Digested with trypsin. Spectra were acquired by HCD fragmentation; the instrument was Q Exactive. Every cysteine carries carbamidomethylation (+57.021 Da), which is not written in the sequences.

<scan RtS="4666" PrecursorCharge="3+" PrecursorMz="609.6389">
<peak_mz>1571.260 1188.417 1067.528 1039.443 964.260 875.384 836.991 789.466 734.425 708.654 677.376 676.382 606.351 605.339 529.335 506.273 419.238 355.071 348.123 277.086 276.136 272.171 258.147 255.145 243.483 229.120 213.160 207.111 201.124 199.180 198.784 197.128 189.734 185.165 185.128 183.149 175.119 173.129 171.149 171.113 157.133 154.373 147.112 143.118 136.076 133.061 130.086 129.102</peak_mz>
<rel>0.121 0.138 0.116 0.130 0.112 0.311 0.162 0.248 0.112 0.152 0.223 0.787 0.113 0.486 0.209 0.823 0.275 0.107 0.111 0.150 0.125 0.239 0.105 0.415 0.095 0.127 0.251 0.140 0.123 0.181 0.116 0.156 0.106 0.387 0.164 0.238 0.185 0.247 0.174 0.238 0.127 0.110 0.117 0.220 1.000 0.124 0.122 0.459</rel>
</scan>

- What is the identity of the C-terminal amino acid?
  Arginine, written R.

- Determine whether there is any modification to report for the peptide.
  Yes - oxidation on M5.

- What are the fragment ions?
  {"immonium Y": 136.076, "y4": 506.273, "y6": 676.382, "y5": 605.339, "y2-NH3": 255.145, "b8": 875.384, "y3": 419.238, "y7": 789.466, "y2": 272.171, "int. AV": 171.113, "int. AV-CO": 143.118, "y1": 175.119, "b2": 185.128, "int. EM[Oxidation]": 277.086, "a2": 157.133, "int. EV": 229.120, "int. EV-CO": 201.124, "int. AEM[Oxidation]": 348.123, "int. AVS": 258.147}

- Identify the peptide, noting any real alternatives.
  {"LAAEM[Oxidation]EVDYLAVSFPR": "very strong"}